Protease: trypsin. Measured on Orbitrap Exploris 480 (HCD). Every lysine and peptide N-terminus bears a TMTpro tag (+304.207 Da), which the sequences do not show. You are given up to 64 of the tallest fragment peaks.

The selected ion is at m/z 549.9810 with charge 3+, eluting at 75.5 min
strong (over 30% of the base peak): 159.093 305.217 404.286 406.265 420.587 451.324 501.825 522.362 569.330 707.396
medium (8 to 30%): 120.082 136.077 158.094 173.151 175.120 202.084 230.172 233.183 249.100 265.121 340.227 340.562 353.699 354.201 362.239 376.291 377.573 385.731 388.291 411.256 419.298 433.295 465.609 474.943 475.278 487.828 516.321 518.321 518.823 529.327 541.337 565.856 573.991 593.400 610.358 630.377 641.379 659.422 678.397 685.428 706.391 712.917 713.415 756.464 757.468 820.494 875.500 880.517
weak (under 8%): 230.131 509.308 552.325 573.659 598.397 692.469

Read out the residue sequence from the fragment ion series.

Given a precursor m/z of 549.9810 and a charge of 3+, the neutral mass equals 1646.921 Da.

y series, read from the C-terminus, starting from water plus a proton (19.018):
y1 451.324: +432.306 = K(+304.21)
y2 598.397: +147.073 = F
y3 685.428: +87.031 = S
y4 756.464: +71.036 = A
Last y -> MH+ (whole peptide): 891.46 = an unassigned stretch

b ladder from the N-terminus, baseline proton = 1.007:
b1 406.265: +405.258 = T with the terminal +304.21
b2 569.330: +163.065 = Y
b3 706.391: +137.061 = H

Joining the ladders at b 706.391 and y 756.464: 186.08 = W

This spectrum was matched to TYHWASFK, which has a computed mass of 1646.907 Da.

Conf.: near certain, 99%
Assigned peaks:
120.082 immonium F
136.077 immonium Y
159.093 immonium W
305.217 intact tag
353.699 b3²⁺
406.265 b1
451.324 y1
541.337 a2
569.330 b2
598.397 y2
678.397 a3
685.428 y3
706.391 b3
756.464 y4